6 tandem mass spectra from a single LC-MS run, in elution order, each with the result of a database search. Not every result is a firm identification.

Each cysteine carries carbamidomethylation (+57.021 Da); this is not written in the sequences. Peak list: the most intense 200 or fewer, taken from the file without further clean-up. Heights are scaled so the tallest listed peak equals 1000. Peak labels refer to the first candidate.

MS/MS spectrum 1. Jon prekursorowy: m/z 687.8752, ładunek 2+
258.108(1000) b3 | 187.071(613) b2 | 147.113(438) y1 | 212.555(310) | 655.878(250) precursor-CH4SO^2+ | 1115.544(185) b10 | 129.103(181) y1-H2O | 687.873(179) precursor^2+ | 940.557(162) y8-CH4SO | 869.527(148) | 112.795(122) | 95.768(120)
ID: DAAIAIREM[Oxidation]QIK, 0.90

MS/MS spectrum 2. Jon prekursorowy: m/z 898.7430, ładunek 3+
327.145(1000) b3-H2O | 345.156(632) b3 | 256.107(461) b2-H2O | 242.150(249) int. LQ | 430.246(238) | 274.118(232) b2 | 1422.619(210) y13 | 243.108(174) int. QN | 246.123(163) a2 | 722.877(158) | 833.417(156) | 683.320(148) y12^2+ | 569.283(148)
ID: WSALQNITDQDGTEESRAAEKEES, 0.60

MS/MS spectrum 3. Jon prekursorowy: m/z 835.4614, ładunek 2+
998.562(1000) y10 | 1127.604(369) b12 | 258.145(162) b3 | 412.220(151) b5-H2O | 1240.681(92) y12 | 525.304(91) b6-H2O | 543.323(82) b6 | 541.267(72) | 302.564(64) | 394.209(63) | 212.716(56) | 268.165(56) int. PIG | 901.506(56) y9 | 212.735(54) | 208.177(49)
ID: SGLATIEPGSTLPIGTR, 0.90

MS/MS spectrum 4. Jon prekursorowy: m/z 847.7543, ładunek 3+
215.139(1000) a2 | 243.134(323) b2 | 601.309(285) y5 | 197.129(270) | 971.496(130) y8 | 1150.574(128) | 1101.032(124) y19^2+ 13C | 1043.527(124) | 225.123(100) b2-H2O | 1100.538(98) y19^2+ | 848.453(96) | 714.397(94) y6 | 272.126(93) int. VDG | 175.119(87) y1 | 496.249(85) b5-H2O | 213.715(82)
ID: EIVDGIIDSRDEIDEQITTHSR, 0.90

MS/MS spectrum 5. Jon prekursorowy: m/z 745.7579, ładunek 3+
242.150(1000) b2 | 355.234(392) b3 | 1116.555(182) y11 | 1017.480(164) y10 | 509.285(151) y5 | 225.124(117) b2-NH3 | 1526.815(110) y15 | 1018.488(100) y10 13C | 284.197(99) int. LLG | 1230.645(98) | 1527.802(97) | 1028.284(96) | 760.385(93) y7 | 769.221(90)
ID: LQLLGIAPTVIVDAAHNPHGAK, 0.90

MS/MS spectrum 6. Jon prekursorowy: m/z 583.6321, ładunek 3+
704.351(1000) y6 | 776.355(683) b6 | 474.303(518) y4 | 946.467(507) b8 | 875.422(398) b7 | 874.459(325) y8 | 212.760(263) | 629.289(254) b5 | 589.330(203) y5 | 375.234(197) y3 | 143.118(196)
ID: DLREDFVAVDDVSLR, 0.99

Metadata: Species: Microbacterium sp. Proteolysis: trypsin. Run on Q Exactive HF.